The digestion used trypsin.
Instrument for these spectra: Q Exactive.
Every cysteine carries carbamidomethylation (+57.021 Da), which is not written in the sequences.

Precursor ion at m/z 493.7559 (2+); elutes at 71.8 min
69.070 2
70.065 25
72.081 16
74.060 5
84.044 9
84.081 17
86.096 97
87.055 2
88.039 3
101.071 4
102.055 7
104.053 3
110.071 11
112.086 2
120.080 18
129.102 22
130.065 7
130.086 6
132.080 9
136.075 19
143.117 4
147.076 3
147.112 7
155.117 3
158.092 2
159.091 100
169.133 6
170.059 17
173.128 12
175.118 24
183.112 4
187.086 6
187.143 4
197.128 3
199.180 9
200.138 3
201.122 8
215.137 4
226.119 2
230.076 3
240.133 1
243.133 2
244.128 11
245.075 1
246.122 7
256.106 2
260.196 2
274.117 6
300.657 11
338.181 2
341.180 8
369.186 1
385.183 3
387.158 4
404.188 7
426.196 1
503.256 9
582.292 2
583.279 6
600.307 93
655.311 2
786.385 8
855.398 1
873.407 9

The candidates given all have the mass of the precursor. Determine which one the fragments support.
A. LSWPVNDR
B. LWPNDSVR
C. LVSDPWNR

LSWPVNDR, labeled A.

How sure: secure, 99%
Explained peaks:
70.065	Imm-P
72.081	Imm-V
86.096	Imm-L/I
87.055	Imm-N
88.039	Imm-D
112.086	Imm-R-17
158.092	y1-17
159.091	Imm-W
169.133	int. PV-28
173.128	a2
175.118	y1
183.112	b2-18
197.128	int. PV
201.122	b2
230.076	int. ND
246.122	int. SW-28
256.106	int. SW-18
274.117	int. SW
300.657	y5(2+)
385.183	y6-17(2+)
387.158	y3-17
404.188	y3
426.196	int. PVND
503.256	y4
582.292	y5-18
583.279	y5-17
600.307	y5
786.385	y6